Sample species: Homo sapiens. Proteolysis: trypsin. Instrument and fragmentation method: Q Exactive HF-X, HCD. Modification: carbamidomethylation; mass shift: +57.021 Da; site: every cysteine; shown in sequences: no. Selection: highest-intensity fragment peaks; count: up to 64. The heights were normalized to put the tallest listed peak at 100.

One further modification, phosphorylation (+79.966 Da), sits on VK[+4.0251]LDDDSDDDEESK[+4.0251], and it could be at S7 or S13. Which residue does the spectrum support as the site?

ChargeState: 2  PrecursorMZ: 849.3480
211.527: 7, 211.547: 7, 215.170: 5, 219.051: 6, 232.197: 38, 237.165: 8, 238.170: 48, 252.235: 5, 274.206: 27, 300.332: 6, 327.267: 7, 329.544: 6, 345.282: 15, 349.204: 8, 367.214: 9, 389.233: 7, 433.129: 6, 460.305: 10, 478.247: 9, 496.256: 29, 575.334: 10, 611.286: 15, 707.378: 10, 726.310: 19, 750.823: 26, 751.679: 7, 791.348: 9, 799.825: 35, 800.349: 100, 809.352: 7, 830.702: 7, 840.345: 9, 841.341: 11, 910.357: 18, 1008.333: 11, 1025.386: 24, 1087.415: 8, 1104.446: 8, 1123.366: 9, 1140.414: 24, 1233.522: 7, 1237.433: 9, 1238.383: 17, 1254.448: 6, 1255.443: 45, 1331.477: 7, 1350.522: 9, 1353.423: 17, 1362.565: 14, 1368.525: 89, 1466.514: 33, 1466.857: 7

Looking at y2 at 238.170, y4 at 496.256 and y6 at 726.310, the match is with S7, not with S13. With the modification at S7, the peptide reads VK[+4.0251]LDDDS[+79.9663]DDDEESK[+4.0251].

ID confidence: very high
Peaks accounted for:
- precursor-H3PO4^2, 800.349
- y12-H3PO4, 1368.525
- y2, 238.170
- y11-H3PO4, 1255.443
- b2, 232.197
- y13^2, 799.825
- y12, 1466.514
- y4, 496.256
- y13-H3PO4^2, 750.823
- y9-H3PO4, 1025.386
- y10-H3PO4, 1140.414
- y6, 726.310
- y8-H3PO4, 910.357
- y10, 1238.383
- y11, 1353.423
- y5, 611.286
- b3, 345.282
- b12-H3PO4, 1362.565
- y8, 1008.333
- y7, 841.341
- b4, 460.305
- b5, 575.334
- y3, 367.214
- precursor-H2O^2, 840.345
- y9, 1123.366
- y4-H2O, 478.247
- b9, 1087.415
- y3-H2O, 349.204
- b11-H3PO4, 1233.522
- b3-H2O, 327.267
- b11, 1331.477
- b2-NH3, 215.170